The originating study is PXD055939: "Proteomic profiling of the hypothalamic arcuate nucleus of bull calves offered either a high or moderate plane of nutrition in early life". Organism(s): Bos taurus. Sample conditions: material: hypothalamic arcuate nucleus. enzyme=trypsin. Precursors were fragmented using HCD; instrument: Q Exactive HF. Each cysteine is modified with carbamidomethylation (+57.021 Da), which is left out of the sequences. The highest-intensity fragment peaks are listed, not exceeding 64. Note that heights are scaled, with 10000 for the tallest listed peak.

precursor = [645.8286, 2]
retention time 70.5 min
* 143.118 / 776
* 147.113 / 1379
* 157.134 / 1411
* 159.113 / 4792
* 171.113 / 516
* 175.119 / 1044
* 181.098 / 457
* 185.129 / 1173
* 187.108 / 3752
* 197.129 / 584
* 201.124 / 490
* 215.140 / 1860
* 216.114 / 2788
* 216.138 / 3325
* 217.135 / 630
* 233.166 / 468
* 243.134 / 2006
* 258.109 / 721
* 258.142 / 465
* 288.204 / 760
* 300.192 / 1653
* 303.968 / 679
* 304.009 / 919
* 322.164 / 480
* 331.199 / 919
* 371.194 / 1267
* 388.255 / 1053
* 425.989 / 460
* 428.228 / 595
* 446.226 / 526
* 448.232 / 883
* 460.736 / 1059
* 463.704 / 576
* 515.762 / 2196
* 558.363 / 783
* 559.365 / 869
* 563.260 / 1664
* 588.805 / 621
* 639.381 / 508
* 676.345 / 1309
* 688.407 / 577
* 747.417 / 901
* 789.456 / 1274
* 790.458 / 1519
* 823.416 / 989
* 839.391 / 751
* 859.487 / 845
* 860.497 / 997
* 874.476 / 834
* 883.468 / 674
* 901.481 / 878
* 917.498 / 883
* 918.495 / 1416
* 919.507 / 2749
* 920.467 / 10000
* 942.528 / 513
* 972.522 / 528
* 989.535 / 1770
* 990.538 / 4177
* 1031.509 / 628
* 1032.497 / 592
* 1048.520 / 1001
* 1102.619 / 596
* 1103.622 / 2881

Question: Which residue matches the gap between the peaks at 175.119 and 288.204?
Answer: The gap is 113.085, which matches leucine or isoleucine (L/I), residue mass 113.084.

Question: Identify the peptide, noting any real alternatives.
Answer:
1. LEQPFIDCIR (99%)

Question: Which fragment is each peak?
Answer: 920.467 y7, 515.762 y8-H2O²⁺, 243.134 b2, 215.140 a2, 563.260 y4, 676.345 y5, 371.194 b3, 460.736 y7²⁺, 175.119 y1, 1048.520 y8, 823.416 y6, 448.232 y3, 288.204 y2, 1031.509 y8-NH3
Likely co-fragmented peptide: SVLAETEGILQK (2+, m/z 644.36): 147.113 y1, 187.108 b2, 300.192 b3, 388.255 y3, 558.363 y5, 917.498 y8